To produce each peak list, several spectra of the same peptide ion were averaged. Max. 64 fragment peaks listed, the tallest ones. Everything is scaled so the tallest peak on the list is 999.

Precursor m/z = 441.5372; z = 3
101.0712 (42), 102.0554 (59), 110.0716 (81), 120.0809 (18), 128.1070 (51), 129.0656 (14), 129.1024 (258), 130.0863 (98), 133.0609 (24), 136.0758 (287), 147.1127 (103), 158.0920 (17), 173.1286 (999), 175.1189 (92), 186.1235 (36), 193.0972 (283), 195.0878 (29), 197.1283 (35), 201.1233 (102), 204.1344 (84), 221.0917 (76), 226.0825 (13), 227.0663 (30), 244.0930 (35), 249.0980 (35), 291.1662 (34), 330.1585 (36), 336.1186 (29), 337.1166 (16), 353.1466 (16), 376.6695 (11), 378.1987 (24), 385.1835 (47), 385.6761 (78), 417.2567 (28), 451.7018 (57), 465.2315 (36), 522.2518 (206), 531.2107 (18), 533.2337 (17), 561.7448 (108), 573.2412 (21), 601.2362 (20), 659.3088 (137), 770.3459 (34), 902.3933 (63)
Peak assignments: 101.0712 immonium Q | 110.0716 immonium H | 129.1024 y1-H2O+ | 130.0863 y1-NH3+ | 136.0758 immonium Y | 147.1127 y1+ | 173.1286 a2+ | 186.1235 y2-H2O+ | 193.0972 int(GY-CO) | 195.0878 int(HG) | 201.1233 b2+ | 204.1344 y2+ | 221.0917 int(GY) | 244.0930 int(DQ) | 291.1662 y3+ | 330.1585 y7++ | 336.1186 int(GYD) | 378.1987 y4+ | 385.1835 y8-H2O++ | 385.6761 y8-NH3++ | 451.7018 y9++ | 465.2315 y5+ | 522.2518 y6+ | 533.2337 y10++ | 561.7448 y11++ | 659.3088 y7+ | 770.3459 y8-NH3+ | 902.3933 y9+
Match: SLGYDQHGSSSGK, probability 0.99
PTMs: none
Theoretical neutral mass: 1321.5899 Da
Cleavages seen: 10 of 12
Protein match: Filaggrin-2 (FLG2, Q5D862)
Protein positions: 463-475
Order not fixed by the main ion series: S1-L2, D5-Q6

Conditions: The biological source of the sample is Homo sapiens. Fragmentation = HCD.